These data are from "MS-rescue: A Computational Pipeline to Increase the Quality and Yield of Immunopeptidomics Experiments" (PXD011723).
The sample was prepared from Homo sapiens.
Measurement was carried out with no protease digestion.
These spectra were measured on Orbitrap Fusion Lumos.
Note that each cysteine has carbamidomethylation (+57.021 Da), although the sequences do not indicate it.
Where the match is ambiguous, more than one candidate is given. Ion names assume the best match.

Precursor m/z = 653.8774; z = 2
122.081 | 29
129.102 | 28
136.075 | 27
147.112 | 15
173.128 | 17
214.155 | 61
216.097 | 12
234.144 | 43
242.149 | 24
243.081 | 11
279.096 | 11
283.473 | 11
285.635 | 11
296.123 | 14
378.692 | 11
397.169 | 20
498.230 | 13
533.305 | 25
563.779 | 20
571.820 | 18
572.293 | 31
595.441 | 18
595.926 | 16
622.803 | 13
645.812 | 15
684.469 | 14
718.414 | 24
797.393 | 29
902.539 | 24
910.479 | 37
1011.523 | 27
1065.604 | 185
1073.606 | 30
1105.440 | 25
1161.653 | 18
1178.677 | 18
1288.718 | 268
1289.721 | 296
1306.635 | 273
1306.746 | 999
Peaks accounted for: 129.102 is y1-18, 136.075 is immonium Y, 147.112 is y1, 214.155 is a2, 234.144 is y2, 242.149 is b2, 533.305 is y9^2, 571.820 is b10-18^2, 718.414 is y6, 902.539 is y8, 1065.604 is y9, 1073.606 is b9, 1161.653 is y10-17, 1178.677 is y10, 1306.746 is precursor
Call: QIYAIRQSISK (very strong)
Calculated mass: 1305.7405 Da | Precursor mass error: -0.2 ppm | Bonds covered: 6 of 10 | From protein: Small ribosomal subunit protein uS9 (RPS16, P62249) | Position in protein: 80-90 | Protein's organism: Homo sapiens | Order not fixed by the main ion series: A4-I5, R6-I9